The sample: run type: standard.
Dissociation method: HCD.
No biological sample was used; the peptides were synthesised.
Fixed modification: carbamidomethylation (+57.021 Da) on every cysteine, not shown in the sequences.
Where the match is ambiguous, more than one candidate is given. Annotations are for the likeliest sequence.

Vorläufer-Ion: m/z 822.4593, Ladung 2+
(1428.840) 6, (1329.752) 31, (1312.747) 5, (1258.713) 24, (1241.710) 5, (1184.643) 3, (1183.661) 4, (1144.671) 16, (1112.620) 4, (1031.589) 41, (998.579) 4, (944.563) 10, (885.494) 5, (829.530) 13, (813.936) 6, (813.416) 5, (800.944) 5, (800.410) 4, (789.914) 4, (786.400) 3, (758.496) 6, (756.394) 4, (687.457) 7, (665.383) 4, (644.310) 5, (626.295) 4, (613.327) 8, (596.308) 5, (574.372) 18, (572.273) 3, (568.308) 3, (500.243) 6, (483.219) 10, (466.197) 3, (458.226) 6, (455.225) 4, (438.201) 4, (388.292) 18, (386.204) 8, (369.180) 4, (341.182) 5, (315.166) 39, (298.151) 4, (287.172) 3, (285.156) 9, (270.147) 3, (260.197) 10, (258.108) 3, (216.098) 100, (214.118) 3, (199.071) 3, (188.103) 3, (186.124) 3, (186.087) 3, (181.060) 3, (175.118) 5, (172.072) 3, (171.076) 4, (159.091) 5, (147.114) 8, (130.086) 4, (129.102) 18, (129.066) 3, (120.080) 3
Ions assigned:
* 147.114 = y1
* 260.197 = y2
* 388.292 = y3
* 574.372 = y4
* 687.457 = y5
* 758.496 = y6
* 829.530 = y7
* 944.563 = y8
* 1031.589 = y9
* 1144.671 = y10
* 1258.713 = y11
* 1329.752 = y12
* 665.383 = y12²⁺
* 1428.840 = y13
* 216.098 = b2
* 315.166 = b3
* 386.204 = b4
* 500.243 = b5
* 613.327 = b6
* 129.102 = y1-H2O
* 130.086 = y1-NH3
* 199.071 = b2-NH3
* 369.180 = b4-NH3
* 483.219 = b5-NH3
* 596.308 = b6-NH3
* 188.103 = a2
* 287.172 = a3
* 813.936 = precursor-NH3²⁺
* 186.087 = AN internal
* 186.124 = NV-CO internal
* 214.118 = NV internal
* 258.108 = DAA internal
* 285.156 = NVA internal
* 159.091 = imm. W
Leading candidate: TNVANLSDAALWKIK 99%
Modifications: none; Molecular formula: C74H122N20O22; Precursor error: -0.1 ppm; Order not fixed by the main ion series: T1-N2